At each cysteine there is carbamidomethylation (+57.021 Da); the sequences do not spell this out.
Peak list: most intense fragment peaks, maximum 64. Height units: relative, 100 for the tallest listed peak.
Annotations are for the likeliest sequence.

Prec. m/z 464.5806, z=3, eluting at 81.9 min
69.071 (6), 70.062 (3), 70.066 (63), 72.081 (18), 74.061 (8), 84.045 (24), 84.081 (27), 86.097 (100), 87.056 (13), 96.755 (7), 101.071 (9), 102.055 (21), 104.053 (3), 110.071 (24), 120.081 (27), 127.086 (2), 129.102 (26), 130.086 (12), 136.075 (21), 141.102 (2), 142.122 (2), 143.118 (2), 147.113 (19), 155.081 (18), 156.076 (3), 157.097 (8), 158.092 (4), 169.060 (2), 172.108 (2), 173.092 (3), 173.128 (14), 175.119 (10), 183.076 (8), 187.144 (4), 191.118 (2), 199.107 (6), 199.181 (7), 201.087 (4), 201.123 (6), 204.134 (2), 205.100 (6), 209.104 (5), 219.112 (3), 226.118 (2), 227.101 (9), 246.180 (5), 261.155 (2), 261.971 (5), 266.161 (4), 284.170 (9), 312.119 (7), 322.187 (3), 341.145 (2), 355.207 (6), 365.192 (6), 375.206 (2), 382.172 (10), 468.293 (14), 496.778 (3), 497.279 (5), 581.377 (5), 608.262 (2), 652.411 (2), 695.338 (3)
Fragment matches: {"147.113": "y1 +K", "74.061": "y1^2", "284.170": "y2 +H", "355.207": "y3 +A", "468.293": "y4 +L", "581.377": "y5 +I", "652.411": "y6 +A", "496.778": "y9^2 +PEN", "129.102": "y1-H2O", "130.086": "y1-NH3", "266.161": "y2-H2O", "183.076": "b2-NH3", "312.119": "b3-NH3", "382.172": "b4-H2O", "608.262": "b6-H2O", "101.071": "a1", "172.108": "a2", "173.092": "int AE-CO", "199.107": "int PE-CO", "201.087": "int AE", "209.104": "int AH", "227.101": "int PE", "322.187": "int LAH", "341.145": "int PEN", "70.066": "imm P", "84.045": "imm E-H2O", "84.081": "imm K-NH3", "86.097": "imm L/I", "87.056": "imm N", "102.055": "imm E", "110.071": "imm H"}
Best hit: QAEAPENAILAHK
Confidence: 99%
Mods: none; Molecular formula: C60H98N18O20; Theoretical neutral mass: 1390.7205 Da; Precursor error: -0.4 ppm; Explained intensity: 68%; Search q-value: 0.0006; Source protein: von Willebrand factor A domain-containing protein 8 (TRIADDRAFT_52086, B3RLQ7); Neutral mass: 1390.720 Da; Order not shown by the fragments: Q1-A4, P5-N7

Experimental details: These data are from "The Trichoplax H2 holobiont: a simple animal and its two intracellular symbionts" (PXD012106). The sample is from Trichoplax sp. H2. The digest was prepared with trypsin. How were the spectra acquired? On Q Exactive, using HCD.